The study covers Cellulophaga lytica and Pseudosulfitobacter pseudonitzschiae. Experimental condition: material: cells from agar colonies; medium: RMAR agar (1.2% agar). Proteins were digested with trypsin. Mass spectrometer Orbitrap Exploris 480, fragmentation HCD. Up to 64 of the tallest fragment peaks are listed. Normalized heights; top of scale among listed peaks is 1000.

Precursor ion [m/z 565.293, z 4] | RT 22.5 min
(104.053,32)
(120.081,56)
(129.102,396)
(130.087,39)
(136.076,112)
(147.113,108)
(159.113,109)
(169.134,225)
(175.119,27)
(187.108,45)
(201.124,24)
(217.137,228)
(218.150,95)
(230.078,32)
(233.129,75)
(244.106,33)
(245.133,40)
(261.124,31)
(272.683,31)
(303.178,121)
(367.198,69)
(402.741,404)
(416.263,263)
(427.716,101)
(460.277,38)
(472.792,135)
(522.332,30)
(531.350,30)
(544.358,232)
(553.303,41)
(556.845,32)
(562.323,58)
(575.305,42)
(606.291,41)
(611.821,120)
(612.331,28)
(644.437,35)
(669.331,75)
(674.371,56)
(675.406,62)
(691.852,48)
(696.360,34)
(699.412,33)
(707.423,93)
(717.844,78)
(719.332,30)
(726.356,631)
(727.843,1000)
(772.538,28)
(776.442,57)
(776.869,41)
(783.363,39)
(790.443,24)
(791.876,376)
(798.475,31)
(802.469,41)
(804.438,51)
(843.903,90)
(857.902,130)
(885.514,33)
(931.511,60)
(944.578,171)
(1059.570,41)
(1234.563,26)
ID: GWLEDRRPASNGDPYKIAGR
Confidence: 0.90
Modifications: none; Molecular formula: C98H152N32O30; Intensity explained: 36%; Bonds covered: 8 of 19; Protein: Glutamine synthetase (Celly_2396, F0RH09); Taxon: Cellulophaga lytica; Precursor neutral mass: 2257.143 Da; Stretches of unproven order: G1-W2, L3-D5, R6-D13, A18-G19
Ions assigned: y1 (175.119) | y3 (303.178) | y4 (416.263) | y5 (544.358) | y5++ (272.683) | y6 (707.423) | y7++ (402.741) | y15+++ (553.303) | b2 (244.106) | b13++ (727.843) | b15++ (857.902) | b13-NH3++ (719.332) | Y immonium (136.076)
Probable co-eluting peptide: LMNDYQEKVDLEAK (3+, m/z 565.95): y1 (147.113) | y2 (218.150) | b2 (245.133) | y4 (460.277) | y5 (575.305) | y6 (674.371) | y7 (802.469) | y8 (931.511) | y9 (1059.570)